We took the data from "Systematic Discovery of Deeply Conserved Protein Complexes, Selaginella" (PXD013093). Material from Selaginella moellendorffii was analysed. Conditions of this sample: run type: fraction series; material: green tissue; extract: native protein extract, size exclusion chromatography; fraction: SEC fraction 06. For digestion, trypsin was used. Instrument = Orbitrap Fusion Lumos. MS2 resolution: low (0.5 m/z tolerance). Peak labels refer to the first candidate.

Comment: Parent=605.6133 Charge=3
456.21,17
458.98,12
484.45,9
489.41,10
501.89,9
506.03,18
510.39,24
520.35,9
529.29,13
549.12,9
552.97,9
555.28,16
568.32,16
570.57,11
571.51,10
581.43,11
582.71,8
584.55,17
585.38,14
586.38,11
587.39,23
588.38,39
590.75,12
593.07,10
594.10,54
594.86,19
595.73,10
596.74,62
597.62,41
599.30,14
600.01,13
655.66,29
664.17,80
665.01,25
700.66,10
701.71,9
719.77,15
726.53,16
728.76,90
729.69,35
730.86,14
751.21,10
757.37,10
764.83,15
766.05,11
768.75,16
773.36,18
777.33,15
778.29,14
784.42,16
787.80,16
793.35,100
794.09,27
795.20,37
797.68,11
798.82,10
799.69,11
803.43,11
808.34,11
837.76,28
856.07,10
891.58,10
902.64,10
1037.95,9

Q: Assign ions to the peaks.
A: 456.21 = y8++ | 506.03 = y9++ +V | 664.17 = y12++ +QGM | 728.76 = y13++ +E | 793.35 = y14++ +E

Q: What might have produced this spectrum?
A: DDEEQGMVLVEHANTK (99%)

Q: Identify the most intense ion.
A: You are looking at y14++ at m/z 793.35, which corresponds to the last 14 residues (EEQGMVLVEHANTK), charge 2+.

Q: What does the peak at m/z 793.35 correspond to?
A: m/z 793.35: y14++, the last 14 residues (EEQGMVLVEHANTK), charge 2+.